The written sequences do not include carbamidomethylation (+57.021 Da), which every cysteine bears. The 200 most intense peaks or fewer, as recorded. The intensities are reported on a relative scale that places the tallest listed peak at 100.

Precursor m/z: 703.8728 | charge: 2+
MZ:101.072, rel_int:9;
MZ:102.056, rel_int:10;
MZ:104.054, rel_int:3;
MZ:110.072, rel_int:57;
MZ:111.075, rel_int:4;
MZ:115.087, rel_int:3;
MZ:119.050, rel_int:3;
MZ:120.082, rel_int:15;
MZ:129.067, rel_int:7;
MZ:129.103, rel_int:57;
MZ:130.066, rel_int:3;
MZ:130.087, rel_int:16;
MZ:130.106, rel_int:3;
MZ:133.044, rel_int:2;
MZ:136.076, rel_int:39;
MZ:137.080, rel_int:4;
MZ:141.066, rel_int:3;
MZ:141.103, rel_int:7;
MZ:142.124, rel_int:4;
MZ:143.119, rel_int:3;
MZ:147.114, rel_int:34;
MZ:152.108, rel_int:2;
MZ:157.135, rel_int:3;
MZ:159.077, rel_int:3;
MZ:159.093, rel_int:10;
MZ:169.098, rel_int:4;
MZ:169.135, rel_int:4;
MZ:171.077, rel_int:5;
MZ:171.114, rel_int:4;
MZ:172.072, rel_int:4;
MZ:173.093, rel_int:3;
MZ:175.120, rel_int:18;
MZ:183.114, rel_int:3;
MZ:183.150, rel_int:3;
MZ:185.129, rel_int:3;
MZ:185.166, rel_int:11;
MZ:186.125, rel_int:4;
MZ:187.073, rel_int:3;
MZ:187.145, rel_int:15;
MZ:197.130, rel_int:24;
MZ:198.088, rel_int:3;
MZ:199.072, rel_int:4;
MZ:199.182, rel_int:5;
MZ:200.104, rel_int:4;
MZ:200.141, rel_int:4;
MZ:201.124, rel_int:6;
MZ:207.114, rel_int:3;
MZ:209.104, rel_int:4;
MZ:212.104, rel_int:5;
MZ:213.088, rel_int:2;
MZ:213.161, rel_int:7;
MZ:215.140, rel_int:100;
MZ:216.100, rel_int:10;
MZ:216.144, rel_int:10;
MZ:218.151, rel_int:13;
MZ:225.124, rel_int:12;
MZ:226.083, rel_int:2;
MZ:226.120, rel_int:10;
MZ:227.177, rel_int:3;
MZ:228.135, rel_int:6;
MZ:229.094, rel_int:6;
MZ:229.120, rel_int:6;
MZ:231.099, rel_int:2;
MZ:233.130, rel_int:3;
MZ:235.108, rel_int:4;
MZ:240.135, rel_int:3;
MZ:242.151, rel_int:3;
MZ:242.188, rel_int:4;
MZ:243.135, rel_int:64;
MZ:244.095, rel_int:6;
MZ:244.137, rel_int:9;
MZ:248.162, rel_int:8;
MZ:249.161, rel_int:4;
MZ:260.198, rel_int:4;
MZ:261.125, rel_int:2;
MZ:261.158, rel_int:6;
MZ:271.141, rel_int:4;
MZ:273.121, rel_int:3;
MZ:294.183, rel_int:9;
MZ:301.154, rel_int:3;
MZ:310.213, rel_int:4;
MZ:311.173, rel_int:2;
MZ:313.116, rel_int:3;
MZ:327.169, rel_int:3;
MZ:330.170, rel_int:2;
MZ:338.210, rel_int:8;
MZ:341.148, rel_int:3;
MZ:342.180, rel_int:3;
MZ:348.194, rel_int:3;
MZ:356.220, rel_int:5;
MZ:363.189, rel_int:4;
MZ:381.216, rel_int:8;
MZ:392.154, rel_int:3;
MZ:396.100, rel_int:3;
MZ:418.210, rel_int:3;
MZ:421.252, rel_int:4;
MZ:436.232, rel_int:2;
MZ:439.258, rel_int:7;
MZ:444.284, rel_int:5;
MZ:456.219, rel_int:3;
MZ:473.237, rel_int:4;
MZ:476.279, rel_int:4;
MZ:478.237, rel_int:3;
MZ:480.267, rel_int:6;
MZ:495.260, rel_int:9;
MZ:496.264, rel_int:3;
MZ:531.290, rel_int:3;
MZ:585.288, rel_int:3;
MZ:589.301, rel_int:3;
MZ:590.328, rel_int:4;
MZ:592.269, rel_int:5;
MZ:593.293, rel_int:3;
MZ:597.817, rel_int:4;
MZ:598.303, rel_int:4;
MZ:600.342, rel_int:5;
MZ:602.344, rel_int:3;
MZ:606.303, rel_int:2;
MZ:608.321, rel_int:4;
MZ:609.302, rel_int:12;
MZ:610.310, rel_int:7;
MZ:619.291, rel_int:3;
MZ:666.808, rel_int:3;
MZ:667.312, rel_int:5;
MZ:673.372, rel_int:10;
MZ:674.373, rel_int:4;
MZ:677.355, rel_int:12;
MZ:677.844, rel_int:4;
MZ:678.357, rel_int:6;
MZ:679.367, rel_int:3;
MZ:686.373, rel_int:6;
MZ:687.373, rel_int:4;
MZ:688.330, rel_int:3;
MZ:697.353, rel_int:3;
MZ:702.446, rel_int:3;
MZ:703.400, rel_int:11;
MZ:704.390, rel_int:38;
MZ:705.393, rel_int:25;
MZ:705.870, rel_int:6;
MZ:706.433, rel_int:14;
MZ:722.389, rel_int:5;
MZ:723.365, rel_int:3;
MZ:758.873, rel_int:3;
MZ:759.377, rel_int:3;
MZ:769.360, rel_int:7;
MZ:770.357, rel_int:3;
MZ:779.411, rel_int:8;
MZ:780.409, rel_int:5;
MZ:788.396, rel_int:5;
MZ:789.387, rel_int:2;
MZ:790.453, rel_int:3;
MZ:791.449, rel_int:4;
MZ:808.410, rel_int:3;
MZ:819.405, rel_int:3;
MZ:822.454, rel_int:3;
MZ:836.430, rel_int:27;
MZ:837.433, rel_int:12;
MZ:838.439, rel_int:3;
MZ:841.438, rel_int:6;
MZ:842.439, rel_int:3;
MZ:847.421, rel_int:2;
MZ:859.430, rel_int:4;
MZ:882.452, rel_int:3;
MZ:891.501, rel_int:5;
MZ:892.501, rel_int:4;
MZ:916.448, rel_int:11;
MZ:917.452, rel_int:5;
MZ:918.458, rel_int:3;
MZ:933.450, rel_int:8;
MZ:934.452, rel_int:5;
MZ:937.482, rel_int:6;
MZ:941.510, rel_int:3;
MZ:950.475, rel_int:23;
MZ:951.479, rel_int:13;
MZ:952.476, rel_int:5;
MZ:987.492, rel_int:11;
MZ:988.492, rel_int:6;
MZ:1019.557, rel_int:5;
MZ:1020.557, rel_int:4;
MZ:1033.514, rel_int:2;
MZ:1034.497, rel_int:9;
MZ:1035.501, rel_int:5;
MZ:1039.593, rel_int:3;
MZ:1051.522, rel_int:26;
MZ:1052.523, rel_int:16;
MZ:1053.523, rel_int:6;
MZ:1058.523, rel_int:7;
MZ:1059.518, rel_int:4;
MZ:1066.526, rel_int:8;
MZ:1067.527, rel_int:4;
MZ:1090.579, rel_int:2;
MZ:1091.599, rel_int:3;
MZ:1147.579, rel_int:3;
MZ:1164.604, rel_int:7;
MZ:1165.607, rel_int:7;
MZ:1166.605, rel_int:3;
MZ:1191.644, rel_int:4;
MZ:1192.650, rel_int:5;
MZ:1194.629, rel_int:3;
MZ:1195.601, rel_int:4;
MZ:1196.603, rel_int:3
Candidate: ELLTNGGLNNYAK - very strong, 99%
Mods: none
Chemical formula: C61H99N17O21
Theoretical neutral mass: 1405.7201 Da
Error: +7.7 ppm
Matched intensity: 47%
Bonds covered: 11 of 12
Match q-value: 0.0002
Taxon: Candida albicans
Observed mass: 1405.731 Da
Assignments: 147.114 (y1); 218.151 (y2); 381.216 (y3); 495.260 (y4); 609.302 (y5); 722.389 (y6); 779.411 (y7); 836.430 (y8); 950.475 (y9); 1051.522 (y10); 1164.604 (y11); 243.135 (b2); 356.220 (b3); 129.103 (y1-H2O); 130.087 (y1-NH3); 200.141 (y2-H2O); 201.124 (y2-NH3); 478.237 (y4-NH3); 819.405 (y8-NH3); 933.450 (y9-NH3); 1033.514 (y10-H2O); 1034.497 (y10-NH3); 1147.579 (y11-NH3); 225.124 (b2-H2O); 338.210 (b3-H2O); 439.258 (b4-H2O); 102.056 (a1); 215.140 (a2); 143.119 (internal GL-CO); 171.114 (internal GL); 172.072 (internal NG); 198.088 (internal TN-H2O); 199.182 (internal LL-CO); 207.114 (internal YA-CO); 216.100 (internal TN); 227.177 (internal LL); 228.135 (internal LN); 229.094 (internal NN); 235.108 (internal YA); 273.121 (internal TNG); 342.180 (internal LNN); 136.076 (Imm-Y); 130.106 (y1-H2O M+1); 137.080 (Imm-Y M+1); 216.144 (a2 M+1); 244.137 (b2 M+1); 496.264 (y4 M+1); 610.310 (y5 M+1); 780.409 (y7 M+1); 837.433 (y8 M+1); 838.439 (y8 M+2); 934.452 (y9-NH3 M+1); 951.479 (y9 M+1); 952.476 (y9 M+2); 1035.501 (y10-NH3 M+1); 1052.523 (y10 M+1); 1053.523 (y10 M+2); 1165.607 (y11 M+1); 1166.605 (y11 M+2)

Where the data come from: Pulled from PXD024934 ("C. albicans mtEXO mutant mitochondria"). The sample was obtained from Candida albicans. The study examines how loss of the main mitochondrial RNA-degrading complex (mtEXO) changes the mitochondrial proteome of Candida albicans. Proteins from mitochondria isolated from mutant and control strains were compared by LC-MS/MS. Sample details: material: isolated mitochondria; extract: FASP trypsin digest. Proteins were cut into peptides with trypsin. The instrument in this experiment was LTQ Orbitrap Elite; ions were fragmented by HCD.